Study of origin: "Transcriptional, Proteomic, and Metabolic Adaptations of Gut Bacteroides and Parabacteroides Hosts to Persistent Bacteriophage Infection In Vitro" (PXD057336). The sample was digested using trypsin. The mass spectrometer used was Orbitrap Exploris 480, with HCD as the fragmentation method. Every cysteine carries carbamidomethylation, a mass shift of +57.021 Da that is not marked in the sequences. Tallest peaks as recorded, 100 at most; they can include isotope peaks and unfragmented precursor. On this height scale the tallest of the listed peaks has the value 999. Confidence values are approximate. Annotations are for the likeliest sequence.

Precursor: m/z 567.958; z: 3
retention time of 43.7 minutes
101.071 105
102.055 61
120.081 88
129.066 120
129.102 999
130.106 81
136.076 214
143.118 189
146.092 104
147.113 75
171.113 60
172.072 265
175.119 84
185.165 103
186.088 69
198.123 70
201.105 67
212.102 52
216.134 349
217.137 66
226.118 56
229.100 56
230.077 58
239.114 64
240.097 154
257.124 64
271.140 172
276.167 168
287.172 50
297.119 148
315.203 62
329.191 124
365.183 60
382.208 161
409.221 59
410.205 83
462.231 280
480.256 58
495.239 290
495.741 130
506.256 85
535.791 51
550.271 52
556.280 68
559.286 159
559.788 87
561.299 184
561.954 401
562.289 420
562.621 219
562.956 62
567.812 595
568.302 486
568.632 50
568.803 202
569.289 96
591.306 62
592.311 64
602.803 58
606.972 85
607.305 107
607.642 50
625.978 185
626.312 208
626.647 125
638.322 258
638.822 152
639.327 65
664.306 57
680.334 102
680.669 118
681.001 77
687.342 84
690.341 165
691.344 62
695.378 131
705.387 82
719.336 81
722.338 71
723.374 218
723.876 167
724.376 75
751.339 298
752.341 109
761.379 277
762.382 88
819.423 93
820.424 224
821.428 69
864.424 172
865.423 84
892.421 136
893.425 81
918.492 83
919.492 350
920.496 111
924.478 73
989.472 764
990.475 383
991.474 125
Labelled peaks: y9 (989.472) | prec-H2O+++ 13C (562.289) | prec-H2O+++ (561.954) | y9 13C (990.475) | y9++ (495.239) | y4 (462.231) | y7 (761.379) | y12++ (638.322) | prec-H2O+++ 13C2 (562.621) | y14++ (723.374) | y5 (561.299) | y2 (276.167) | y14++ 13C (723.876) | y6 (690.341) | y10++ (559.286) | b2-NH3 (240.097) | y12++ 13C (638.822) | b3-NH3 (297.119) | y8 (892.421) | b7-H2O (695.378) | y9++ 13C (495.741) | y9 13C2 (991.474) | a1 (101.071) | y7 13C (762.382) | y10++ 13C (559.788) | y1 (175.119) | b4-NH3 (410.205) | y8 13C (893.425) | y14++ 13C2 (724.376) | y12++ 13C2 (639.327) | b2 (257.124) | b2-H2O (239.114) | y6 13C (691.344) | prec-H2O+++ 13C3 (562.956) | imm(E) (102.055) | b4-H2O (409.221) | y11++ (602.803) | b5-H2O (480.256) | int(ASK) (287.172)
Peptide call: QQGIASKPMAEVGETR - near certain, 99%
Chemical formula: C70H120N22O25S
Bonds covered: 12 of 15
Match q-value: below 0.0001
Neutral mass: 1700.852 Da
Stretches of unproven order: G3-I4, G13-E14
Probable co-eluting peptide: SKVDLLESSR [z=2] - b2 (216.134) | b3 (315.203) | y5 (591.306) | y7 (819.423) | y8 (918.492)